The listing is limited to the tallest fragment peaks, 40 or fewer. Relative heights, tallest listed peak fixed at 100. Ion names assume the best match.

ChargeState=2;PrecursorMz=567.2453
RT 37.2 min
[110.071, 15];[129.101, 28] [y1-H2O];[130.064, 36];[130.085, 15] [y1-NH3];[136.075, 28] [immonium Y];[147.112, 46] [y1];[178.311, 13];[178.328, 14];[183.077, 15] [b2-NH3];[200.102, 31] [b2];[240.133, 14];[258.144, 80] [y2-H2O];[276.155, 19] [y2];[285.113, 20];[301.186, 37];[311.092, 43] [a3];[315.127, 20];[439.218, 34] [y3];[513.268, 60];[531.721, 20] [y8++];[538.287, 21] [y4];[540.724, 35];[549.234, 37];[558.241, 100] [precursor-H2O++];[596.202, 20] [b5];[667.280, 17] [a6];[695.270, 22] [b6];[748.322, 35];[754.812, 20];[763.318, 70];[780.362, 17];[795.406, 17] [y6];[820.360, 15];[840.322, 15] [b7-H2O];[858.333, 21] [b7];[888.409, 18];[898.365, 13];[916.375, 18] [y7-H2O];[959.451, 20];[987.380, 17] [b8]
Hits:
1) AQDAWVYEK, carrying an aluminium ion in place of three protons (+23.958 Da) at an undetermined site (confidence 0.90)
Source protein: Nucleoside diphosphate kinase (FGENESH: predicted gene_7.522, A0A0K3CM94) | Neutral mass: 1132.476 Da

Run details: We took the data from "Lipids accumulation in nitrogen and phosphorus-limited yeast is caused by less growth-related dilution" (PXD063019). The study covers Yarrowia lipolytica and Rhodotorula toruloides. Cryomilled cells lysed in SDS, reduced, NEM-alkylated, methanol-chloroform precipitated, UPS2 spiked, LysC/trypsin digested, medium-pH reverse-phase fractionated into 24 fractions; label-free DDA on nLC-1200 with Orbitrap Fusion Lumos, 90-min gradient. Peptides were generated by digestion with trypsin. Fragmentation: HCD.